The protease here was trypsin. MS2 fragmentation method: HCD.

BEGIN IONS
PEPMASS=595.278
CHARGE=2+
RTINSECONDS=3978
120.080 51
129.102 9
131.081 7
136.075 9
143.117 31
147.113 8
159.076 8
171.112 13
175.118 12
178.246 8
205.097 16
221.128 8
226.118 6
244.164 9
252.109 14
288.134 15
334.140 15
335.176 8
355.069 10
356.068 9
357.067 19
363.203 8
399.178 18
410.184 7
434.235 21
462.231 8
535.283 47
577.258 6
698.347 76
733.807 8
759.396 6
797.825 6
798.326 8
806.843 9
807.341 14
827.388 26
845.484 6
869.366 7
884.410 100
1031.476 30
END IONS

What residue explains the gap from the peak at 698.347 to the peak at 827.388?
A difference of 129.041 is observed; it matches glutamate (E), residue mass 129.043.

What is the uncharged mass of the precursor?
Result 1188.541 Da; calc: (m/z − 1.00728) × 2.

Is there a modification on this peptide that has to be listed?
None.

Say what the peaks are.
175.118,y1 +R
434.235,y4 +AST
535.283,y5 +T
698.347,y6 +Y
827.388,y7 +E
884.410,y8 +G
1031.476,y9 +F
159.076,b2 +GT
288.134,b3-H2O
131.081,a2
205.097,internal-FG
334.140,internal-FGE
120.080,immonium F
136.075,immonium Y

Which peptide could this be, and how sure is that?
GTFGEYTASTR (0.99)

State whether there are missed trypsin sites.
None present.

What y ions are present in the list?
y1, y4, y5, y6, y7, y8 and y9.